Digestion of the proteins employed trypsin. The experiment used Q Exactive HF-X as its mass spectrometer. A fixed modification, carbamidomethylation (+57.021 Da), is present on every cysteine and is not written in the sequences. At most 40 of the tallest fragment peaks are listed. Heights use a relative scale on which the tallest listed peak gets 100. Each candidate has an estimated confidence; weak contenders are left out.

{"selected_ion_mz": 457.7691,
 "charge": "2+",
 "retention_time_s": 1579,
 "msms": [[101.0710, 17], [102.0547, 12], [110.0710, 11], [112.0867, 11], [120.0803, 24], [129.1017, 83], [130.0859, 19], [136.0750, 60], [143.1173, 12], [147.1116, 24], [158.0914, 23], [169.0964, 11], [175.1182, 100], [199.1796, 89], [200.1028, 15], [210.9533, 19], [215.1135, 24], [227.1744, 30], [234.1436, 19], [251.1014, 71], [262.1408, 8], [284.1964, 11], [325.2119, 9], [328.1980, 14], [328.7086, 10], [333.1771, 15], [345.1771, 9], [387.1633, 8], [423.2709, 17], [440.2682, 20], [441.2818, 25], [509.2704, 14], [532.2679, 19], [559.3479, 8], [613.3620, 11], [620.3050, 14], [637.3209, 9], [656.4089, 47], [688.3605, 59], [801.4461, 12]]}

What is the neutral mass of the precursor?
Evaluating 2 × (m/z − 1.00728) gives 913.524 Da.

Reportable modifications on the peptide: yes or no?
Nope.

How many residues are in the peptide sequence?
Residues: 9.

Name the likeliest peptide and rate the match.
IIGVAQADK (0.99)

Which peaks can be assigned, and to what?
y(1) 147.1116
y(2) 262.1408
y(3) 333.1771
y(5) 532.2679
y(7) 688.3605
y(8) 801.4461
b(2) 227.1744
b(3) 284.1964
y(1)-H2O 129.1017
y(1)-NH3 130.0859
a(2) 199.1796
immonium Q 101.0710

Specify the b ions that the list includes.
b2 and b3.

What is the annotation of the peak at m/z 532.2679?
m/z 532.2679 is y(5): the last 5 residues (AQADK), charge 1+.

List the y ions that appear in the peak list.
y1, y2, y3, y5, y7 and y8.